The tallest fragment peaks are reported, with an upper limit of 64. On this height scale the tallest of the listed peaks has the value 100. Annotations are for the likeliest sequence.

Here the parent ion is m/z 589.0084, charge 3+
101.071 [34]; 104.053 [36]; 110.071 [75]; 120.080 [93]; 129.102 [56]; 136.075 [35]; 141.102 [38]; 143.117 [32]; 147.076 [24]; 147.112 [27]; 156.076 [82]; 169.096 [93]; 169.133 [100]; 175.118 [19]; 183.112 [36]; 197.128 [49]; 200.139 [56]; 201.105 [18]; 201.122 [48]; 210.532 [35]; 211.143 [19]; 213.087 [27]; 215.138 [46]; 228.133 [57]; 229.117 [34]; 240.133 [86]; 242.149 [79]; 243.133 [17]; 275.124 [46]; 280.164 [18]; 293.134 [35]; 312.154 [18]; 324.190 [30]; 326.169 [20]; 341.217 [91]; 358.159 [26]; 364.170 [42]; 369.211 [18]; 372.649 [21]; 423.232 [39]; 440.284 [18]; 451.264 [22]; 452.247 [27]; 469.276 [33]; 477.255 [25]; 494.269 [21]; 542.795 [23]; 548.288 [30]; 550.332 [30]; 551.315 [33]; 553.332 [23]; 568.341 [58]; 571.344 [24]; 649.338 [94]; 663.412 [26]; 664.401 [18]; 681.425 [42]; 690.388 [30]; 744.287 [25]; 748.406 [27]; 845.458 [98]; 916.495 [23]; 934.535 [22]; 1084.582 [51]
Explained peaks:
156.08	y1 +H
293.13	y2 +H
364.17	y3 +A
477.26	y4 +L
548.29	y5 +A
649.34	y6 +T
748.41	y7 +V
845.46	y8 +P
423.23	y8^2+
916.50	y9 +A
494.27	y10^2+ +A
1084.58	y11 +P
542.80	y11^2+
228.13	b2 +QV
341.22	b3 +L
469.28	b4 +Q
568.34	b5 +V
681.43	b6 +I
275.12	y2-18
324.19	b3-17
451.26	b4-18
452.25	b4-17
550.33	b5-18
551.32	b5-17
663.41	b6-18
664.40	b6-17
101.07	a1
200.14	a2
141.10	internal PA-28
169.10	internal PA
169.13	internal PV-28
183.11	internal VT-18
197.13	internal PV
201.12	internal VT
211.14	internal IP
240.13	internal PAA
242.15	internal LQ
369.21	internal APVT
440.28	internal VLQV
553.33	internal PVTALA
110.07	Imm-H
Shortlist: {"QVLQVIPAAPVTALAHH": "near certain, 99%"}
Mods: none | Formula: C81H133N23O21 | Precursor mass error: -0.7 ppm | Measured neutral mass: 1764.003 Da | Peptide ends: one end was not made by the enzyme | Order not shown by the fragments: Q1-V2

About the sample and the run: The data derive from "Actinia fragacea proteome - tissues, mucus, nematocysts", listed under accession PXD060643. The biological source of the sample is Actinia fragacea. Experimental condition: extract: SDT buffer protein extract, trypsin digest. Peptides were generated by digestion with trypsin. Tandem mass spectra were obtained on Q Exactive HF by means of HCD fragmentation.